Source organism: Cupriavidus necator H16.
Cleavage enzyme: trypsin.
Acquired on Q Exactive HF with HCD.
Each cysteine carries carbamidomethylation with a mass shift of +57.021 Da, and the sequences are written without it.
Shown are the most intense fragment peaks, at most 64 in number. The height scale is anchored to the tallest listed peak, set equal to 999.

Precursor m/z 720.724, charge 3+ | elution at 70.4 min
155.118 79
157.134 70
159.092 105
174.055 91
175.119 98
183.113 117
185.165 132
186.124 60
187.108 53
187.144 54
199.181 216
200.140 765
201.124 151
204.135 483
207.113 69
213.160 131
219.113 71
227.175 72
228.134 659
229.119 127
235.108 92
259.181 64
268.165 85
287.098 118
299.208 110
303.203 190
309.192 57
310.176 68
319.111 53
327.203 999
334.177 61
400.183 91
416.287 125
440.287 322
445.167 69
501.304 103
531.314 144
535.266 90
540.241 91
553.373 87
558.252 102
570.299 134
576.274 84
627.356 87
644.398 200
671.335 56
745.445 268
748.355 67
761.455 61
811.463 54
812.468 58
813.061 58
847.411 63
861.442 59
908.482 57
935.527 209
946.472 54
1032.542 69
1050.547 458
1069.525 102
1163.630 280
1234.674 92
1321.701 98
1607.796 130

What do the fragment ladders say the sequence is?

The neutral mass is 2159.150 Da for the 3+ precursor at m/z 720.724.

y series, reading in from the C-terminus, initial value water plus a proton (19.018):
y2 204.135: +185.117 = a gap that fits G + K (order open)
y3 303.203: +99.068 = V
y4 416.287: +113.084 = L/I
y5 531.314: +115.027 = D
y6 644.398: +113.084 = L/I
y7 745.445: +101.047 = T
y8 935.527: +190.082 = W(+3.99)
y9 1050.547: +115.020 = D
y10 1163.630: +113.083 = L/I
y11 1234.674: +71.044 = A
y12 1321.701: +87.027 = S
y ion 1607.796: +286.095 = an unresolved gap
From the last y ion to the intact peptide (MH+): 552.36 = an unresolved gap

b series, N-terminal residue first, counted from a proton (1.007):
b2 228.134: +227.127 = a gap that fits A + R, or L/I + N, or Q + V (order open)
b3 327.203: +99.069 = V
b4 440.287: +113.084 = L/I
b5 553.373: +113.086 = L/I

These steps get as far as (227.127 Da)VLL(286.095 Da)SALDW[Trp->Kynurenin]TLDLV(185.117 Da), leaving the gaps open. I and L are not distinguished.

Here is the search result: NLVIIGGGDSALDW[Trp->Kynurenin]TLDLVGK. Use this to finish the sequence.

NL weighs 227.127, for the gap of 227.127.
GGGD weighs 286.091, for the gap of 286.095.
GK weighs 185.116, for the gap of 185.117.
The peptide's calculated mass is 2159.147 Da.

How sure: 0.90
Peak labels:
159.092: immonium W
185.165: LV-CO internal
186.124: y2-H2O+
187.108: y2-NH3+
199.181: II-CO internal
200.140: a2+
201.124: LD-CO internal
204.135: y2+
213.160: LV internal
227.175: II internal
228.134: b2+
229.119: LD internal
287.098: GGGD internal
299.208: a3+
303.203: y3+
309.192: b3-H2O+
310.176: b3-NH3+
327.203: b3+
416.287: y4+
440.287: b4+
531.314: y5+
553.373: b5+
644.398: y6+
745.445: y7+
908.482: b10-H2O+
935.527: y8+
1032.542: y9-H2O+
1050.547: y9+
1163.630: y10+
1234.674: y11+
1321.701: y12+
1607.796: y16+